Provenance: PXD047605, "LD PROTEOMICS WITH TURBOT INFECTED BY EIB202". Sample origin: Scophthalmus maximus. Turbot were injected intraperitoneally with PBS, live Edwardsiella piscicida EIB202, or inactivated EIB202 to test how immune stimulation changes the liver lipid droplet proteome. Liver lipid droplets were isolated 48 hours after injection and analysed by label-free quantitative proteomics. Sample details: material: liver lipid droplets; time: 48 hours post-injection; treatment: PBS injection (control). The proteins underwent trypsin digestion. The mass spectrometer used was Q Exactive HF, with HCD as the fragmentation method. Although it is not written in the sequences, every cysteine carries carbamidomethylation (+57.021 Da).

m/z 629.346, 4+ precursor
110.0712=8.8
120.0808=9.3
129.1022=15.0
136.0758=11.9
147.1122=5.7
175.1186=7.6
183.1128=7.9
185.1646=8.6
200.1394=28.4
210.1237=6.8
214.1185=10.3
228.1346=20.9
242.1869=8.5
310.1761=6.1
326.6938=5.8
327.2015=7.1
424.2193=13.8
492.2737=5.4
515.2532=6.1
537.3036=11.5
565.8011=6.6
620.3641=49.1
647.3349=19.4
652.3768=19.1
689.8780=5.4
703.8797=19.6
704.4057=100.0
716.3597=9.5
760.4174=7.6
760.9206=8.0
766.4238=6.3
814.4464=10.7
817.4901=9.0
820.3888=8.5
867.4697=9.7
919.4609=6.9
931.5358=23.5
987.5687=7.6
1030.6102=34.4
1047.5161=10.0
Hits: {"KLEAYQHLFYLLQTNPSHLAK": "near certain, 99%"}
Modifications: none
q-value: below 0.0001
Observed mass: 2513.355 Da
Annotation: 147.1122: y1, 652.3768: y6, 326.6938: y6++, 766.4238: y7, 867.4697: y8, 242.1869: b2, 492.2737: b8++, 565.8011: b9++, 647.3349: b10++, 703.8797: b11++, 760.4174: b12++, 129.1022: y1-H2O, 200.1394: y2-H2O, 814.4464: y14-NH3++, 716.3597: b6-NH3, 110.0712: H immonium, 120.0808: F immonium, 136.0758: Y immonium, 760.9206: b12++ isotope
Likely co-fragmented peptide: QVVNIPSFVVR [z=2] - 175.1186: y1, 228.1346: b2, 327.2015: b3, 704.4057: y6, 817.4901: y7, 931.5358: y8, 1030.6102: y9